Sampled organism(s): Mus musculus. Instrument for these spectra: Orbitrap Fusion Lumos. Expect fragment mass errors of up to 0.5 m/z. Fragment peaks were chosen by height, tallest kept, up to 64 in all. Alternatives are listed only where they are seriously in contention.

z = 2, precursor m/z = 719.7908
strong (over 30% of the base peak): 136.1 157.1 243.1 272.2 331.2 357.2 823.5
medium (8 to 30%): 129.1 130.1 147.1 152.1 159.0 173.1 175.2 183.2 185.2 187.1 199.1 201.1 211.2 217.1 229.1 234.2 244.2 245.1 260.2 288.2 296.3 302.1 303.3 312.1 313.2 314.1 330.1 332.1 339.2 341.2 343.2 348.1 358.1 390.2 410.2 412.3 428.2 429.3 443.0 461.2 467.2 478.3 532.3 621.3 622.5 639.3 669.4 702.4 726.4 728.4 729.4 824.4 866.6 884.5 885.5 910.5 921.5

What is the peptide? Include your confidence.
{"DADESPGS[+79.9663]GDAPLK": "99%"}

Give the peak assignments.
823.5 [y9-H3PO4], 357.2 [y3], 243.1 [y2-NH3], 428.2 [y4], 147.1 [y1], 302.1 [b3], 187.1 [b2], 129.1 [y1-H2O], 159.0 [a2], 910.5 [y10-H3PO4], 726.4 [y8-H3PO4], 358.1 [y3 iso1], 429.3 [y4 iso1], 461.2 [y9^2], 921.5 [y9], 669.4 [y7-H3PO4], 260.2 [y2]

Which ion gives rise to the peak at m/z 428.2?
m/z: 428.2 | Ion: y4 | Description: the last 4 residues (APLK), charge 1+

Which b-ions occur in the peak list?
b2 and b3.

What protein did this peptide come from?
Calmegin (Clgn, P52194), residues 588 to 601.